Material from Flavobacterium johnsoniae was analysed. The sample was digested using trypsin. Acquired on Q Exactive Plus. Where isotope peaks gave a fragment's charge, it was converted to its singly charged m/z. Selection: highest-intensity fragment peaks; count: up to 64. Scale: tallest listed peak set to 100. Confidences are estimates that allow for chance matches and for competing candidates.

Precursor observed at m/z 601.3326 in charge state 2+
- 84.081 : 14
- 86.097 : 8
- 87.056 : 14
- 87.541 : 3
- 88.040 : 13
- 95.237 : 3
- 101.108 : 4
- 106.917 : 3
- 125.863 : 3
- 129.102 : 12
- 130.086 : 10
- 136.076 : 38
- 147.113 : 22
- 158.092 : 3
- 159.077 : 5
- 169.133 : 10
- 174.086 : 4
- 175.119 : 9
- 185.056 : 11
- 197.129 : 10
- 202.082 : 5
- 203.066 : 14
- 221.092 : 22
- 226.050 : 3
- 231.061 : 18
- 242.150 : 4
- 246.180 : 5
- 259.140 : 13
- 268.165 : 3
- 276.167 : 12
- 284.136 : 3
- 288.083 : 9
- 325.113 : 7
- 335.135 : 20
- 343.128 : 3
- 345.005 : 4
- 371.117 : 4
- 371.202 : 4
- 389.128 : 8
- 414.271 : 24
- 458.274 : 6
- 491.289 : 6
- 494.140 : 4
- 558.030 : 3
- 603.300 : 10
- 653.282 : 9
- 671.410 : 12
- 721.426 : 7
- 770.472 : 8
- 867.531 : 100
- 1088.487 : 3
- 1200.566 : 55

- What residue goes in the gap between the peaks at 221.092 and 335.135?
  Gap: 114.043 | Match: asparagine (N) | Residue mass: 114.043

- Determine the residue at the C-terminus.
  K, lysine.

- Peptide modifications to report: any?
  No, there is none to report.

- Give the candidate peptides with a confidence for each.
  - YGNPVEKPAVK | 99%

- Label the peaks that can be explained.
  {"imm K-17": 84.08, "imm N": 87.06, "imm K": 101.11, "y1-18": 129.10, "y1-17": 130.09, "imm Y": 136.08, "y1": 147.11, "int. PV-28": 169.13, "int. PV": 197.13, "b2": 221.09, "y2": 246.18, "int. PAV": 268.17, "b3": 335.14, "y4": 414.27, "y9^2": 491.29, "y6": 671.41, "y7": 770.47, "y8": 867.53}